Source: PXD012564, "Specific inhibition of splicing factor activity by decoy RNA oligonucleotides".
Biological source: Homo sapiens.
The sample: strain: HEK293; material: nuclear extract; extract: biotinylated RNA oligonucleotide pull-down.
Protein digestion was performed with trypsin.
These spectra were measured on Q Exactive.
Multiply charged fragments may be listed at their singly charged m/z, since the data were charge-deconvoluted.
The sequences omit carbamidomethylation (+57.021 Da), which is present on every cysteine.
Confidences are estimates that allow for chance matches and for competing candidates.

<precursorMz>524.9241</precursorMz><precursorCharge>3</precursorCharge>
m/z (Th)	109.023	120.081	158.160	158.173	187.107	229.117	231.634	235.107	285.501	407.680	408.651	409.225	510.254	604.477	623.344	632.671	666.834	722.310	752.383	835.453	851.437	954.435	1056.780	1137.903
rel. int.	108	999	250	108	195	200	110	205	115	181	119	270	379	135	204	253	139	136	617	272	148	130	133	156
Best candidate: FGFPEGSVELYAEK (probable)
Molecular formula: C74H105N15O23; Cleavages seen: 4 of 13; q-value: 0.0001; Protein: Small ribosomal subunit protein uS3 (RPS3, P23396); Order not fixed by the main ion series: F1-S7, Y11-K14
Assignments: {"120.081": "imm F", "187.107": "internal SV", "229.117": "internal VE", "235.107": "internal YA", "510.254": "y(4)", "623.344": "y(5)", "722.310": "b(7)", "752.383": "y(6)", "851.437": "y(7)"}